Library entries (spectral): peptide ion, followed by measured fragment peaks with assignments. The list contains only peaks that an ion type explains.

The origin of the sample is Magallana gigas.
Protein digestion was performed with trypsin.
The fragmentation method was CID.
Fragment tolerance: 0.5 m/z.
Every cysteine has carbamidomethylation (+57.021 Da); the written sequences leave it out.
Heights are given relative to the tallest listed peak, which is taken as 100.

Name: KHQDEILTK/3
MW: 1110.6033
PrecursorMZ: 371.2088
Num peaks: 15
147.16 5 y1+
237.92 6 y4++
248.23 10 y2+
255.27 12 b4++
302.46 4 y5++
319.87 9 b5++
343.35 3 y3-H2O+
359.59 100 y6++
361.44 82 y3+
414.95 9 y7-H2O++
423.96 10 y7++ or b7-H2O++
474.43 23 y4+
475.37 5 y4+ isotope
603.45 9 y5+
604.39 4 y5+ isotope
Chance of being right: 99%

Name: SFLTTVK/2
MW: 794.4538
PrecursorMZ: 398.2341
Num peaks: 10
120.20 3 Imm-F
207.14 35 a2+
235.16 30 b2+
348.32 6 b3+
389.11 23 parent-H2O++
448.38 12 y4+
543.47 2 y5-H2O+
561.40 100 y5+
562.37 10 y5+ isotope
649.38 4 b6+
Chance of being right: 99%